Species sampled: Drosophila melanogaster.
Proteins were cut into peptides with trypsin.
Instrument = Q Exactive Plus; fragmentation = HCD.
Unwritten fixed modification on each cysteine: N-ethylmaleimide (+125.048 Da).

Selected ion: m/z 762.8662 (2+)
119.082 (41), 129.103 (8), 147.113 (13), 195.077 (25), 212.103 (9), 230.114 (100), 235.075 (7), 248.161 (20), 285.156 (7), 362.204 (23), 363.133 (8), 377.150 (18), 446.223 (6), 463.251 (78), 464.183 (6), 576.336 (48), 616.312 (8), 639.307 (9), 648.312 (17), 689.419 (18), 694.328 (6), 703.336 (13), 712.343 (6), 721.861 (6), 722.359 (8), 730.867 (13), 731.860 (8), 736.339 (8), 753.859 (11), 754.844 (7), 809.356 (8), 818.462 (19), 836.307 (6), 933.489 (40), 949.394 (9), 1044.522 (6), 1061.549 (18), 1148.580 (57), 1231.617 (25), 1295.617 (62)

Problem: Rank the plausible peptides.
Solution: TQM(ox)SQDEIITNTK (confidence 0.99)

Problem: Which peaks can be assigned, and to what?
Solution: {"y1-H2O": 129.10, "y1": 147.11, "b2-H2O": 212.10, "b2": 230.11, "M(ox)S internal": 235.08, "y2": 248.16, "y3": 362.20, "QM(ox)S internal": 363.13, "b3": 377.15, "y4-NH3": 446.22, "y4": 463.25, "b4": 464.18, "y5": 576.34, "y11-CH4SO++": 616.31, "y11-H2O++": 639.31, "y11++": 648.31, "y6": 689.42, "y12-H2O++": 703.34, "y12++": 712.34, "precursor-CH4SO++": 730.87, "precursor-H2O++": 753.86, "y7": 818.46, "b7": 836.31, "y8": 933.49, "b8": 949.39, "y9-NH3": 1044.52, "y9": 1061.55, "y10": 1148.58, "y11-CH4SO": 1231.62, "y11": 1295.62}

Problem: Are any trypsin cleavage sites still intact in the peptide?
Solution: Missed cleavages: none.

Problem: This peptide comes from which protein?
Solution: Kinesin light chain (Klc, P46824), residues 2 to 14.

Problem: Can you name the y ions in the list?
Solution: y1, y2, y3, y4, y5, y6, y7, y8, y9, y10, y11 and y12.

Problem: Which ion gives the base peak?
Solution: That's b2 at m/z 230.114, in other words the first 2 residues (TQ), charge 1+.